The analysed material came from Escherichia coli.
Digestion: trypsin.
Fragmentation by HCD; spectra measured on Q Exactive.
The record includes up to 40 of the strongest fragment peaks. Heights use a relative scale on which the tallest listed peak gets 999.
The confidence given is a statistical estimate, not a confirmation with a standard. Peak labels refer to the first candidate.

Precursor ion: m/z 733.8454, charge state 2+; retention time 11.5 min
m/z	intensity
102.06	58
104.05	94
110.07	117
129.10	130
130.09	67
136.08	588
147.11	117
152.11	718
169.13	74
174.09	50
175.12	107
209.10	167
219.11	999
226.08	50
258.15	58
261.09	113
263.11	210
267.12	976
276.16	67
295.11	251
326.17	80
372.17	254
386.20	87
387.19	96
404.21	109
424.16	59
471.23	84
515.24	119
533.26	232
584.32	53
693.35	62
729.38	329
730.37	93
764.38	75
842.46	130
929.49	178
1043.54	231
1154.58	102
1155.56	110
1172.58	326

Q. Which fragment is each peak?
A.
ion	m/z
a2	267.12
immonium Y	136.08
y5	729.38
y9	1172.58
b2	295.11
y4	533.26
y8	1043.54
y7	929.49
y1-H2O	129.10
y6	842.46
y4-H2O	515.24
y1	147.11
internal-ME	261.09
y9-NH3	1155.56
y3	404.21
y9-H2O	1154.58
y3-NH3	387.19
immonium M	104.05
y3-H2O	386.20
internal-K[Crotonyl]E	326.17
y2	276.16
y1-NH3	130.09
b3	424.16
immonium E	102.06
y2-H2O	258.15

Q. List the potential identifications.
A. YMENSLK[Crotonyl]EQEK
Confidence in the match: 0.99